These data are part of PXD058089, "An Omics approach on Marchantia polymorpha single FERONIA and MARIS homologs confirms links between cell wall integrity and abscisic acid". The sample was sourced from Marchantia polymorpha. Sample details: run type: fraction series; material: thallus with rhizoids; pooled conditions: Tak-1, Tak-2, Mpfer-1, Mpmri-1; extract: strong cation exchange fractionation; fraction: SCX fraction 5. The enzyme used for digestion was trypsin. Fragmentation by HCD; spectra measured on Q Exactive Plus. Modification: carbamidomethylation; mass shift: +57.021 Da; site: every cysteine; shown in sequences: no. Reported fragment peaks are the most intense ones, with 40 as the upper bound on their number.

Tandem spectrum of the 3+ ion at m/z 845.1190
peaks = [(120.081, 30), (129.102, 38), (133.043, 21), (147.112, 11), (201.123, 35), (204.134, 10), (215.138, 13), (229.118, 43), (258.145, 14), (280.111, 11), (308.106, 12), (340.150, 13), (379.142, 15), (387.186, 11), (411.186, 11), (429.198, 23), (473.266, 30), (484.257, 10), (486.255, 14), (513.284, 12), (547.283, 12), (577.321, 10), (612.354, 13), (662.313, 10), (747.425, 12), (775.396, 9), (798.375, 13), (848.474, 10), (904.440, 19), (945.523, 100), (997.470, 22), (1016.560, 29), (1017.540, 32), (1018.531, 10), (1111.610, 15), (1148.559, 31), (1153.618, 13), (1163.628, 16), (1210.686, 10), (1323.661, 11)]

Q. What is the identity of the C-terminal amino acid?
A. That is lysine (K).

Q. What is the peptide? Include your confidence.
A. VETGVIKPGMVVCFAPTGLTTEVK
Est. probability: 99%

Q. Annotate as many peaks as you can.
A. 120.081 (immonium F), 129.102 (y_1-H2O), 133.043 (immonium C(cam)), 147.112 (y_1), 201.123 (a_2), 215.138 (int. LT), 229.118 (b_2), 258.145 (int. TGV), 280.111 (int. CF-CO), 308.106 (int. CF), 379.142 (int. CFA), 387.186 (b_4), 473.266 (y_9++), 484.257 (int. PGMVV), 486.255 (b_5), 577.321 (y_5), 747.425 (y_7), 848.474 (y_8), 945.523 (y_9), 1016.560 (y_10), 1111.610 (b_11), 1163.628 (y_11), 1210.686 (b_12), 1323.661 (y_12)
Likely also present: EIDAIMLELDGTQNK (2+, m/z 845.42): 429.198 (b_4), 547.283 (y_5), 662.313 (y_6), 775.396 (y_7), 904.440 (y_8), 1148.559 (y_10)